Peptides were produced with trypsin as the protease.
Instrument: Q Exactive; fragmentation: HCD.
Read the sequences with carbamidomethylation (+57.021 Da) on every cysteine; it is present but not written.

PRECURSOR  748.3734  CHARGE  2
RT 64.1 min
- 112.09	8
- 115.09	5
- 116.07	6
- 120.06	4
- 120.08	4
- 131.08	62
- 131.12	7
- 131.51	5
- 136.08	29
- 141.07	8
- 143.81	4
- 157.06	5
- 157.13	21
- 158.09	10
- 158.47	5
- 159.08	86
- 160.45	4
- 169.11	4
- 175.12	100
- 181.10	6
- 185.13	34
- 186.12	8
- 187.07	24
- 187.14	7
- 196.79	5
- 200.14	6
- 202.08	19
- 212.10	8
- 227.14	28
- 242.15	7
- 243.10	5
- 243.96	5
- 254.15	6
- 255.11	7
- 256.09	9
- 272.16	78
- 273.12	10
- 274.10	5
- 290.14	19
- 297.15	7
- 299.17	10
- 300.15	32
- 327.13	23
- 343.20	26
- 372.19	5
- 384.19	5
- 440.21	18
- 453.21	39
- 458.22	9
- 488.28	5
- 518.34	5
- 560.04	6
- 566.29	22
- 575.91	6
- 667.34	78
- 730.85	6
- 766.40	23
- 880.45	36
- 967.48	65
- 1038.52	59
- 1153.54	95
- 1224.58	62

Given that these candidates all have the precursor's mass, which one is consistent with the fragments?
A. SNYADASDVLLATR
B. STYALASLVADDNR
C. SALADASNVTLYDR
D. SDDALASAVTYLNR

Option: C; peptide: SALADASNVTLYDR. Totals of matched b and y ions: 2 for A, 1 for B, 15 for C and 1 for D.

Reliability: 99%
Annotated peaks:
- 112.09: imm(R-NH3)
- 131.08: a2
- 136.08: imm(Y)
- 141.07: b2-H2O
- 157.13: internal AL-CO
- 158.09: y1-NH3
- 159.08: b2
- 175.12: y1
- 185.13: internal AL
- 187.07: internal AD
- 202.08: internal SN
- 254.15: b3-H2O
- 256.09: internal DAS-H2O
- 272.16: b3
- 273.12: y2-NH3
- 274.10: internal DAS
- 290.14: y2
- 300.15: internal LAD
- 343.20: b4
- 372.19: internal ASNV
- 440.21: b5-H2O
- 453.21: y3
- 458.22: b5
- 566.29: y4
- 667.34: y5
- 766.40: y6
- 880.45: y7
- 967.48: y8
- 1038.52: y9
- 1153.54: y10
- 1224.58: y11